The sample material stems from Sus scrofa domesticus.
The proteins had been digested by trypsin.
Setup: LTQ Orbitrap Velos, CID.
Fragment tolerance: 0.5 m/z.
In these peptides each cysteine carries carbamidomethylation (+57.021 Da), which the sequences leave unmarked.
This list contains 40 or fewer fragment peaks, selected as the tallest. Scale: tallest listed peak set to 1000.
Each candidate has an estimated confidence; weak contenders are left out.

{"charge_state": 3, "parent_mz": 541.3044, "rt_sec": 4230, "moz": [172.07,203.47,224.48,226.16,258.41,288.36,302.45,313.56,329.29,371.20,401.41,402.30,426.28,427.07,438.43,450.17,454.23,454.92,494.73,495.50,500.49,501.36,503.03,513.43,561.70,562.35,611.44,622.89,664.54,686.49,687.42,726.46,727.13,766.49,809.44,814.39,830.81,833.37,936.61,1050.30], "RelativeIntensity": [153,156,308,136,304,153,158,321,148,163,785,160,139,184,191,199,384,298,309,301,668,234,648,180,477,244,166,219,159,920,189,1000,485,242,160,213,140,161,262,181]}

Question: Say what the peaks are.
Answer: y2 +LR = 288.36, y3 +L = 401.41, y4 +V = 500.49, y5 +W = 686.49, y11++ = 726.46, b4 = 371.20, b8 = 936.61, b9++ +W = 561.70, b10++ +V = 611.44, y3 M+1 = 402.30, y4 M+1 = 501.36, y5 M+1 = 687.42

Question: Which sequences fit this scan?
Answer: AVSLHNWQWVLLR
Estimated probability: 0.99

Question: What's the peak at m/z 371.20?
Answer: Peak m/z 371.20 -> b4: the first 4 residues (AVSL), charge 1+.

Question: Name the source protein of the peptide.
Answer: LY6/PLAUR domain containing 4 (LYPD4, D3K5J4), residues 39 to 51.

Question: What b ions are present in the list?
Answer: b4, b8, b9 and b10.

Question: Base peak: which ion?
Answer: Peak m/z 726.46 -> y11++: the last 11 residues (SLHNWQWVLLR), charge 2+.